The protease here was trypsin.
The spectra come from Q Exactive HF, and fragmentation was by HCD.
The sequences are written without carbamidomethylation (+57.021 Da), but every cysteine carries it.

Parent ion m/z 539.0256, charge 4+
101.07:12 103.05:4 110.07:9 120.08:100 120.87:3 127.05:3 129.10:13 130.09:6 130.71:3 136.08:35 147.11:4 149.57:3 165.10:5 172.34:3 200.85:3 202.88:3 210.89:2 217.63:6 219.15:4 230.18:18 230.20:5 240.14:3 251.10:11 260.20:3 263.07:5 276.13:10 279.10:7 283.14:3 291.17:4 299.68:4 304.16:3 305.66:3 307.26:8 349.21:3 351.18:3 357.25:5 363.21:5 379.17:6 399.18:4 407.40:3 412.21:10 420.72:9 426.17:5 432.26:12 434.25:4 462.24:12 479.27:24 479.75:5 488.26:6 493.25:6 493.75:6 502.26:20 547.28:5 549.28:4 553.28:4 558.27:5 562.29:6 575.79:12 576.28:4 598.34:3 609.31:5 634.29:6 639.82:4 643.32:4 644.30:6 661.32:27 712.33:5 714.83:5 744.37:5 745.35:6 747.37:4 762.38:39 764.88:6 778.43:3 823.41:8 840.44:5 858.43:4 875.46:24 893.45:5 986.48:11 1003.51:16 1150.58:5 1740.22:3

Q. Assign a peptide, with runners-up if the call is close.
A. KVNHFVDYFQLTNDREK (almost certain)

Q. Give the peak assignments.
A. imm(Q) 101.07, imm(H) 110.07, imm(F) 120.08, y1-H2O+ 129.10, y1-NH3+ 130.09, imm(Y) 136.08, y1+ 147.11, b4++ 240.14, int(DY-CO) 251.10, int(FQ) 276.13, int(DY) 279.10, int(VNH) 351.18, b6++ 363.21, int(NHF) 399.18, b7-NH3++ 412.21, b7++ 420.72, int(DYF) 426.17, y3+ 432.26, b4-NH3+ 462.24, b4+ 479.27, b8-H2O++ 493.25, b8-NH3++ 493.75, b8++ 502.26, y4+ 547.28, b9++ 575.79, b5-NH3+ 609.31, b10++ 639.82, y5-H2O+ 643.32, y5-NH3+ 644.30, y5+ 661.32, y11++ 714.83, y6-H2O+ 744.37, y6-NH3+ 745.35, y6+ 762.38, b7-NH3+ 823.41, b7+ 840.44, y7-NH3+ 858.43, y7+ 875.46, b8-NH3+ 986.48, b8+ 1003.51, b9+ 1150.58

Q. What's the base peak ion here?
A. m/z 120.08 corresponds to imm(F), i.e. the immonium ion of phenylalanine.